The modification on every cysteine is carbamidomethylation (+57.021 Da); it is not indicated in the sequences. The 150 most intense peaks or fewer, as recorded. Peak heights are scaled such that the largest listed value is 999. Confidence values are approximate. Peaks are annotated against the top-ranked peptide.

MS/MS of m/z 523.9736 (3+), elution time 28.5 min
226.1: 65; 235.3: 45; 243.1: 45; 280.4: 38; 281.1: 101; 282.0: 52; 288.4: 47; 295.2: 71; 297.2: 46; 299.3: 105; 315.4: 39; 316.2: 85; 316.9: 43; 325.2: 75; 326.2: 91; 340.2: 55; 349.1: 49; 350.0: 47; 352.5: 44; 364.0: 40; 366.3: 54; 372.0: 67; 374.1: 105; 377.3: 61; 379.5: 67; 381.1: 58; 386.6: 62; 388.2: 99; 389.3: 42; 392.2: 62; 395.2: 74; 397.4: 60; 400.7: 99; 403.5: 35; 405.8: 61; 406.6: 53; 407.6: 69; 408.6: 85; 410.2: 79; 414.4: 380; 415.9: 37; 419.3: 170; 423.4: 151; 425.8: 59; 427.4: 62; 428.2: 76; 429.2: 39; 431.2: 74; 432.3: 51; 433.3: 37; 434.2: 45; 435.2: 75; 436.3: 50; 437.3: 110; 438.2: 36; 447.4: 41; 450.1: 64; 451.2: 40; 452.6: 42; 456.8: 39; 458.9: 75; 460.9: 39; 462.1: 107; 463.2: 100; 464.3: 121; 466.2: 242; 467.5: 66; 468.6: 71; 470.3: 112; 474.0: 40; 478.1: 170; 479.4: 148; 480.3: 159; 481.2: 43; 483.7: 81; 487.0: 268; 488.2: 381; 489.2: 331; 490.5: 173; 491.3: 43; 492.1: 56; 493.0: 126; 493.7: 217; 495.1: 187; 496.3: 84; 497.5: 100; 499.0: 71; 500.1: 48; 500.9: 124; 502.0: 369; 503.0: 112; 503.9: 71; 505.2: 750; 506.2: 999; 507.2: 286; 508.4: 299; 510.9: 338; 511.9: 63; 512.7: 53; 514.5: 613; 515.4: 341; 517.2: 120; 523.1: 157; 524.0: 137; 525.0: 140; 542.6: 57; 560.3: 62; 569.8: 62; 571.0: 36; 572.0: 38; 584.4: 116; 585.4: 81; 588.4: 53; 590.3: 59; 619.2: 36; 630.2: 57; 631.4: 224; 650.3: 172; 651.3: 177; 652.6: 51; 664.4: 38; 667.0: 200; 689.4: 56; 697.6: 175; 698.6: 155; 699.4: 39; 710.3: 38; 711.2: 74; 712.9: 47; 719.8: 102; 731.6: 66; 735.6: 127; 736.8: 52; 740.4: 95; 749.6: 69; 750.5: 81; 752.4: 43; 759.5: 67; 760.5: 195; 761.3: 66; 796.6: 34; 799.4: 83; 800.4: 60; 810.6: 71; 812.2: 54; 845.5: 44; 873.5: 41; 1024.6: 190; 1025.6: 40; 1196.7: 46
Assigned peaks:
y_3 +KAR: 374.1
y_5 +AD: 560.3
y_6 +A: 631.4
y_6++: 316.2
y_7 +E: 760.5
y_8 +I: 873.5
y_8++: 437.3
y_9++ +I: 493.7
y_12++ +NSI: 651.3
b_5: 584.4
b_6 +I: 697.6
b_7 +I: 810.6
b_8++ +E: 470.3
b_9++ +A: 506.2
b_11 +AD: 1196.7
y_7 M+1: 761.3
Peptide: RLNSIIIEAADKAR
ID confidence: 0.99
Elemental formula: C67H120N22O21; Monoisotopic mass: 1568.8998 Da; Explained intensity: 17%; Bond coverage: 7 of 13; Taxon: Staphylococcus aureus; Residues whose order the peaks leave open: R1-L2, N3-I5, A10-D11, K12-R14

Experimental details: The sample analysed here came from Staphylococcus aureus. Conditions of this sample: genotype: srtA deletion; treatment: albumin bait; extract: albumin pull-down. Cleavage enzyme: trypsin. Peptides were fragmented with CID and the spectra were recorded on LTQ Orbitrap Elite. Fragment masses are of low resolution, good to about 0.5 m/z.